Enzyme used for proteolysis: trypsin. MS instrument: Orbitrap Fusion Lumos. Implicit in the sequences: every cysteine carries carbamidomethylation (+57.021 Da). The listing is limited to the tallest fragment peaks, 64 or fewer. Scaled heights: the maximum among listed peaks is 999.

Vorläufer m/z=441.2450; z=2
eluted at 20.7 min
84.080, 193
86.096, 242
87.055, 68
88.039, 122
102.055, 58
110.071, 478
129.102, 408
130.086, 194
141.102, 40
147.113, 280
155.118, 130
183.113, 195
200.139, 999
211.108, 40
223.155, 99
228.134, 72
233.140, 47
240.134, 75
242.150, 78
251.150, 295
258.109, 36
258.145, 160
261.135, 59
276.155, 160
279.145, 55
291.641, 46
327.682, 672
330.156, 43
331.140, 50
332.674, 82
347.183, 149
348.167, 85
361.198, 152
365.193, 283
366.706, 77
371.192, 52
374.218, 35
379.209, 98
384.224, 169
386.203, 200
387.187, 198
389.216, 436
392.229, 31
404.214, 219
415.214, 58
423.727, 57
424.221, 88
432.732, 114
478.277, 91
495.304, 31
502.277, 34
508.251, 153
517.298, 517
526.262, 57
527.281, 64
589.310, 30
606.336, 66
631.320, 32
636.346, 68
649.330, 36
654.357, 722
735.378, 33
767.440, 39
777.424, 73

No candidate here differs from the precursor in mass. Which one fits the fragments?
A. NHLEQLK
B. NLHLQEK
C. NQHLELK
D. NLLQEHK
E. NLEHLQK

Option B: NLHLQEK.

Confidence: 0.99
Peak annotations:
m/z 84.080: K-NH3 immonium
m/z 86.096: L/I immonium
m/z 87.055: a1
m/z 102.055: E immonium
m/z 110.071: H immonium
m/z 129.102: y1-H2O
m/z 130.086: y1-NH3
m/z 147.113: y1
m/z 200.139: a2
m/z 211.108: b2-NH3
m/z 223.155: LH-CO internal
m/z 228.134: b2
m/z 242.150: LQ internal
m/z 251.150: LH internal
m/z 258.109: QE internal
m/z 258.145: y2-H2O
m/z 276.155: y2
m/z 327.682: y5^2
m/z 347.183: b3-H2O
m/z 348.167: b3-NH3
m/z 365.193: b3
m/z 371.192: LQE internal
m/z 379.209: HLQ internal
m/z 384.224: y6^2
m/z 386.203: y3-H2O
m/z 387.187: y3-NH3
m/z 404.214: y3
m/z 432.732: precursor-NH3^2
m/z 478.277: b4
m/z 508.251: HLQE internal
m/z 517.298: y4
m/z 589.310: b5-NH3
m/z 606.336: b5
m/z 636.346: y5-H2O
m/z 654.357: y5
m/z 735.378: b6
m/z 767.440: y6